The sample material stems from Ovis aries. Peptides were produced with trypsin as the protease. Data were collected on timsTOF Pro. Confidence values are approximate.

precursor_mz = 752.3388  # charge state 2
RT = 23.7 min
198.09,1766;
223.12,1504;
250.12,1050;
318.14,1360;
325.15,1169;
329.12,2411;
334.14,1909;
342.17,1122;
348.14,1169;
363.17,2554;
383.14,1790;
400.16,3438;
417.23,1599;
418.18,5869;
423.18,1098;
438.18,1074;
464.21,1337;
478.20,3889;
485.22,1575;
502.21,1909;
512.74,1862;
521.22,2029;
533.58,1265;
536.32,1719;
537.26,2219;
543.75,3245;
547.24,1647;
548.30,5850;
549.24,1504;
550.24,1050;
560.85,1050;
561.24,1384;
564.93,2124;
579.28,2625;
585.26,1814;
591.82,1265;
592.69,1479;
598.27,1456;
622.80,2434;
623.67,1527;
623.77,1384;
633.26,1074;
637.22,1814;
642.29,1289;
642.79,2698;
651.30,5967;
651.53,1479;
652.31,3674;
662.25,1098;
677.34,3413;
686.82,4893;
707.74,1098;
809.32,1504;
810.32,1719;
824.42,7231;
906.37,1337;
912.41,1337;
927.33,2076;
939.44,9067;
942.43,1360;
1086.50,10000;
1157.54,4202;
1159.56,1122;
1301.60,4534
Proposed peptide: MAGSAFDFENMKR (99%)
Mods: none
Elemental formula: C64H98N18O20S2
Monoisotopic mass: 1502.6646 Da
Precursor error: -1.0 ppm
Explained intensity: 57%
Bonds covered: 9 of 12
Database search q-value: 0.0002
Organism: Ovis aries
Measured neutral mass: 1502.663 Da
Order not shown by the fragments: N10-R13
Assigned peaks: b4-H2O+ 329.12, internal-AFD 334.14, internal-GSAF 363.17, b5-H2O+ 400.16, y3-NH3+ 417.23, b5+ 418.18, y8++ 543.75, b6-H2O+ 547.24, y4+ 548.30, y9++ 579.28, y10++ 622.80, y11-H2O++ 642.29, y11-NH3++ 642.79, y11++ 651.30, y5+ 677.34, y12++ 686.82, b8-H2O+ 809.32, y6+ 824.42, y7+ 939.44, y8+ 1086.50, y9+ 1157.54, y11+ 1301.60